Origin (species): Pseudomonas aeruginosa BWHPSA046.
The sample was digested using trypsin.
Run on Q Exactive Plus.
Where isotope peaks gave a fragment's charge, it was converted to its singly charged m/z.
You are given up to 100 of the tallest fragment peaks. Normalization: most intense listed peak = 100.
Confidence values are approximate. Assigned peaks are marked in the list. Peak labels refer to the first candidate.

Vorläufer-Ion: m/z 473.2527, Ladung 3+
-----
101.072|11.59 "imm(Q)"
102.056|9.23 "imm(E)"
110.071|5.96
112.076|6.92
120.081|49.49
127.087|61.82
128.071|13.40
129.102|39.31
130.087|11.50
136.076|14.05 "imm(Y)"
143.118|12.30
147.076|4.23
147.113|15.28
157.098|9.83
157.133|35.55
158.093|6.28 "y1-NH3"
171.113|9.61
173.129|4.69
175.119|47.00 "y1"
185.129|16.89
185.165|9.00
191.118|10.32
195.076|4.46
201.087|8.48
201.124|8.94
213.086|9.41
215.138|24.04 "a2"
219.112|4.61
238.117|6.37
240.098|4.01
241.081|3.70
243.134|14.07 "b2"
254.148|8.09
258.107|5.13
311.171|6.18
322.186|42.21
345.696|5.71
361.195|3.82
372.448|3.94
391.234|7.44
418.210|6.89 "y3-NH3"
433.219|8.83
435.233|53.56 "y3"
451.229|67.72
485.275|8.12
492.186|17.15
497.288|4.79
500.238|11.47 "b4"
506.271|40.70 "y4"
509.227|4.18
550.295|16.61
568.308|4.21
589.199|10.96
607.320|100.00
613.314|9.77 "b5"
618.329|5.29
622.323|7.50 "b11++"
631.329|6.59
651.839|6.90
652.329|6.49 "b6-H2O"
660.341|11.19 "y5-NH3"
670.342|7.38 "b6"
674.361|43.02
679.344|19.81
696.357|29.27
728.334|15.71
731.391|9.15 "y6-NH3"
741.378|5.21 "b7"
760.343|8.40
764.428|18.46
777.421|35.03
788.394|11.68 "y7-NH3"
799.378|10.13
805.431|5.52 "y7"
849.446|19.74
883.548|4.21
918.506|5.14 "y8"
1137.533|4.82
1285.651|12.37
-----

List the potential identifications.
1. IEEQLGAK[Carbamyl]APYR, probability 90%

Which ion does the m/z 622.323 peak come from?
The peak at m/z 622.323 is b11++: the first 11 residues (IEEQLGAKAPY), charge 2+.

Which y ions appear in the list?
y1, y3, y4, y7 and y8.

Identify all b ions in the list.
b2, b4, b5, b6, b7 and b11.

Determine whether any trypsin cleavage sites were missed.
There are none.